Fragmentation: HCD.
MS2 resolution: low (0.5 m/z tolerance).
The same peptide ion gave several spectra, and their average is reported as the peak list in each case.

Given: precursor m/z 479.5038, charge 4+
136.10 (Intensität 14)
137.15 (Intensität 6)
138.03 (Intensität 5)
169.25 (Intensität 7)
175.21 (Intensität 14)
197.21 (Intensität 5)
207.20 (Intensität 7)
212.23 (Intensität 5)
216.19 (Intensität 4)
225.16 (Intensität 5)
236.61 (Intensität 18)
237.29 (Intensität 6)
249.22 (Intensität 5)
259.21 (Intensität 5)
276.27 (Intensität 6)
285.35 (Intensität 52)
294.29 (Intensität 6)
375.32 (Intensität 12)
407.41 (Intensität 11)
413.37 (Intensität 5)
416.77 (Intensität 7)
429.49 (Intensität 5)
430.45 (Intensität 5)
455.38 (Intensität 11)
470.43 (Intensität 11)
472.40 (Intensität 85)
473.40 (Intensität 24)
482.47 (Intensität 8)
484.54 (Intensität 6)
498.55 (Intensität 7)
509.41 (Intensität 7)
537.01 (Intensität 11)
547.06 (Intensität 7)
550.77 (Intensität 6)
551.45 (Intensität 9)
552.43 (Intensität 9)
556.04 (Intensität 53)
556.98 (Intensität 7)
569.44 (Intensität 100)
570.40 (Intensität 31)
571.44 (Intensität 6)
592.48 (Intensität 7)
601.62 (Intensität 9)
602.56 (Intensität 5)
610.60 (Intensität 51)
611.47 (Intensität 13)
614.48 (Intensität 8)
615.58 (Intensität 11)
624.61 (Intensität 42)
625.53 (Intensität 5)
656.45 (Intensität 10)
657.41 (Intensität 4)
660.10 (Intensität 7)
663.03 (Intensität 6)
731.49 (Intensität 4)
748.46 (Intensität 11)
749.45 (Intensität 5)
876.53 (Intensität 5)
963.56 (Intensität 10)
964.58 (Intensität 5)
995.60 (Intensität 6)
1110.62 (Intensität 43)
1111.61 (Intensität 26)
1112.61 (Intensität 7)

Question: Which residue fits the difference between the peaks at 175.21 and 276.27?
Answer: The gap is 101.06, which matches threonine (T), residue mass 101.05.

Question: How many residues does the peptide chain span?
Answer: 16 amino acid residues.

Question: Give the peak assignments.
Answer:
  175.21 y_1+ +R
  276.27 y_2+ +T
  375.32 y_3+ +V
  472.40 y_4+ +P
  236.61 y_4++
  569.44 y_5+ +P
  285.35 y_5++
  656.45 b_5+
  995.60 b_8+ +PLE
  498.55 b_8++
  1110.62 b_9+ +D
  556.04 b_9++
  624.61 b_10++ +H
  259.21 y_2-NH3+
  455.38 y_4-NH3+
  551.45 y_5-H2O+
  552.43 y_5-NH3+
  615.58 b_10-H2O++
  207.20 a_2+
  473.40 y_4+ iso1
  570.40 y_5+ iso1
  657.41 b_5+ iso1
  1111.61 b_9+ iso1

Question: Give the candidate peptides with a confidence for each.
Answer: FSQHRPLEDHVPPVTR
Conf.: 99%

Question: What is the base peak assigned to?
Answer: Peak at m/z 569.44, assigned y_5+: the last 5 residues (PPVTR), charge 1+.

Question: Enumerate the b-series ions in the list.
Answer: b5, b8, b9 and b10.

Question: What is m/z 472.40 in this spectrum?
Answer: The peak at m/z 472.40 belongs to y_4+, i.e. the last 4 residues (PVTR), charge 1+.